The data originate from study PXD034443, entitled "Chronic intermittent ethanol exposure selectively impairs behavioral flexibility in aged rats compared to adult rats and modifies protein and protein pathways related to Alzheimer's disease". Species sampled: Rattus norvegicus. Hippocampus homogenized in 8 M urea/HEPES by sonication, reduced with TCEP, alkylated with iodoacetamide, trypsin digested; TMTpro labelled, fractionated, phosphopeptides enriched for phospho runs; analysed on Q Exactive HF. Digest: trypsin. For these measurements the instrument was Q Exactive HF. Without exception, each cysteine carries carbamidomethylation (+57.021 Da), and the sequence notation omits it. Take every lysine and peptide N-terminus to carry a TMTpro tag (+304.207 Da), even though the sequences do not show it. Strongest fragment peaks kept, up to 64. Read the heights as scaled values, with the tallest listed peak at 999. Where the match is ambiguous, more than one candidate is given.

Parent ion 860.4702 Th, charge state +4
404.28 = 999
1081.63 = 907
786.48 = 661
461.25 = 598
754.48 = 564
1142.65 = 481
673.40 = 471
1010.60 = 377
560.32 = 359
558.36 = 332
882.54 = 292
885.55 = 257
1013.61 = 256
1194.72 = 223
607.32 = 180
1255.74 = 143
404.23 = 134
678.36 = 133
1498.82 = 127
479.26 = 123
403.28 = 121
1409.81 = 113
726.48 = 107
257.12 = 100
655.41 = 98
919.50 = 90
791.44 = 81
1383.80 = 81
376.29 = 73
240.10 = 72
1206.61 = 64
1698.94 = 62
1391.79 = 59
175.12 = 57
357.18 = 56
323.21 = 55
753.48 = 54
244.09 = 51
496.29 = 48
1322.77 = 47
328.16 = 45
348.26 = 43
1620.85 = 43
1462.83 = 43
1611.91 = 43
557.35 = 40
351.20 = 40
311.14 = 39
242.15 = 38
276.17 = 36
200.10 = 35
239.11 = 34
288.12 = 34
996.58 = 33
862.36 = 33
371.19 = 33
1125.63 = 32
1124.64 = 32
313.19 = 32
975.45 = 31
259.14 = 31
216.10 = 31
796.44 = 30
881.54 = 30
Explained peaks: 404.28 (b1); 1081.63 (b8); 786.48 (y8); 461.25 (y5); 754.48 (b5); 1142.65 (y11); 673.40 (y7); 1010.60 (b7); 560.32 (y6); 558.36 (b3); 882.54 (b6); 885.55 (y9); 1013.61 (y10); 1194.72 (b9); 607.32 (PGPVQQ internal); 1255.74 (y12); 404.23 (y4); 1498.82 (y14); 479.26 (PGPVQ internal); 1409.81 (b11); 726.48 (a5); 257.12 (QQ internal); 655.41 (b4); 1383.80 (y13); 376.29 (a1); 1698.94 (y16); 1391.79 (b11-H2O); 175.12 (y1); 357.18 (LDQ internal); 244.09 (DQ internal); 1322.77 (b10); 328.16 (QQA internal); 1462.83 (b12-H2O); 1611.91 (y15); 351.20 (PGPV internal); 242.15 (LQ internal); 276.17 (y2); 200.10 (QA internal); 288.12 (SAE internal); 996.58 (y10-NH3); 371.19 (QIE internal); 1125.63 (y11-NH3); 1124.64 (y11-H2O); 313.19 (QAL internal); 259.14 (y2-NH3); 216.10 (QS internal)
Best hit: VPGPVQQALQSAEMSLDQIEQVILVGGATR
Probability: 0.99
PTMs: only the fixed ones
Monoisotopic mass: 3437.8513 Da
Precursor mass error: +0.1 ppm
Matched intensity: 90%
From protein: Hypoxia up-regulated protein 1 (Hyou1, A0A8J8XLC6)
Protein positions: 429-458
Order not fixed by the main ion series: P2-G3, A12-M14, G27-A28